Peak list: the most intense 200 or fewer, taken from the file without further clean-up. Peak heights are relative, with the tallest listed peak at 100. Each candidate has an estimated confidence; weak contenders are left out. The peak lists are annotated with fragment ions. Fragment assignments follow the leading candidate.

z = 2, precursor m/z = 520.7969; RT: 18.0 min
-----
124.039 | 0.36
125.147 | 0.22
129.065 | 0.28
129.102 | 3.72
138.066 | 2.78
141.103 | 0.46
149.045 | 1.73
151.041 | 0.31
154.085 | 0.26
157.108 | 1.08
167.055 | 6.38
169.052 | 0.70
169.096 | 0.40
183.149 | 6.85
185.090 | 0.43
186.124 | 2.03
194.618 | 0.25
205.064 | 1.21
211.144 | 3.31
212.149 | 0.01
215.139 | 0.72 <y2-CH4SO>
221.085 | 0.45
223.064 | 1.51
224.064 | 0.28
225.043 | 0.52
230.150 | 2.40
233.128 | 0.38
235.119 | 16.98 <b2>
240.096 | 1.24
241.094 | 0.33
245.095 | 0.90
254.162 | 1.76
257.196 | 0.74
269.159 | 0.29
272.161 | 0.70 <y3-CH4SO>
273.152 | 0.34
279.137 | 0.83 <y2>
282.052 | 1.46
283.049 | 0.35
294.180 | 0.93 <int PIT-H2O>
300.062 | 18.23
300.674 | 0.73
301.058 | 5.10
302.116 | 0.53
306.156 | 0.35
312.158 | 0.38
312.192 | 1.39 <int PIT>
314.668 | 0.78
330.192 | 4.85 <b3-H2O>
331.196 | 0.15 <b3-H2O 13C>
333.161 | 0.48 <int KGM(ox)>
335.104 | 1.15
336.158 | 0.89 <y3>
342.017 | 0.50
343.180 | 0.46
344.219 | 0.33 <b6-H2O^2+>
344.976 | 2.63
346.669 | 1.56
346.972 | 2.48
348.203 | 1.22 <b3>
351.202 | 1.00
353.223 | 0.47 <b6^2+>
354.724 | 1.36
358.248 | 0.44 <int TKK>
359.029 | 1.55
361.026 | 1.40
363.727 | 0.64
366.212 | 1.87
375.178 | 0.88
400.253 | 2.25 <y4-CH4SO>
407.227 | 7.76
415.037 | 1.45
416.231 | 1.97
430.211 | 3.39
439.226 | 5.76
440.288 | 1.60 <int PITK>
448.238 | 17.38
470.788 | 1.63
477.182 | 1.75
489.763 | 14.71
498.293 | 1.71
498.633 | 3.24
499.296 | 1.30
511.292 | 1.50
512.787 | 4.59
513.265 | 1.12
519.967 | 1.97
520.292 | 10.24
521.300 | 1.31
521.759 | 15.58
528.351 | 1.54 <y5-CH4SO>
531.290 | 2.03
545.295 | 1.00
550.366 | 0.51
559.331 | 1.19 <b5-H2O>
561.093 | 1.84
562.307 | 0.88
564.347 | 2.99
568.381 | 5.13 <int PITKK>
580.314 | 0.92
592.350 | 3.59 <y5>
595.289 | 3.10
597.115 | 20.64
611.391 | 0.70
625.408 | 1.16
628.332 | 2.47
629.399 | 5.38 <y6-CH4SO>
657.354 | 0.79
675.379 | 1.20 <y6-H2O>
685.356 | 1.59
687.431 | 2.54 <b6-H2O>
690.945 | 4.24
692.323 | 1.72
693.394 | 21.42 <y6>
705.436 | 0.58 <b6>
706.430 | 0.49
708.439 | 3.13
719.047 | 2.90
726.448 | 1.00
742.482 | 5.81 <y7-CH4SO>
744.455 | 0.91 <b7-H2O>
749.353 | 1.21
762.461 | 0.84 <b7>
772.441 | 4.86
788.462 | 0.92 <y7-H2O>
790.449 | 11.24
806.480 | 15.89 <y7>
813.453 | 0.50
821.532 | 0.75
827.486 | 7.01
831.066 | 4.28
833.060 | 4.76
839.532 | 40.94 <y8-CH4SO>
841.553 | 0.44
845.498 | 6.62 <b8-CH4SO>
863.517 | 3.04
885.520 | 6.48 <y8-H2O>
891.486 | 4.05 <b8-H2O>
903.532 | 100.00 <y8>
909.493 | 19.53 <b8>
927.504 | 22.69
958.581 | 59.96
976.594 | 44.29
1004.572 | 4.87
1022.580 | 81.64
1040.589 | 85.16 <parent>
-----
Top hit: HPITKKGM(ox)L, 0.90
Modifications: oxidation on M8
Formula: C46H81N13O12S
Calculated mass: 1039.5848 Da
Precursor mass error: -5.4 ppm
Intensity explained: 42%
From protein: RNA-binding protein 12 (RBM12, Q9NTZ6)
Position in protein: 503-511
Species: Homo sapiens
Observed mass: 1039.579 Da
Order taken from the database: none

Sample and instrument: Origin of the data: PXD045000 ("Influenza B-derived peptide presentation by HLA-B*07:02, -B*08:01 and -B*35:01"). Sample origin: Homo sapiens. The peptides under study were measured in the absence of a protease digestion step. Note that the instrument was Q Exactive.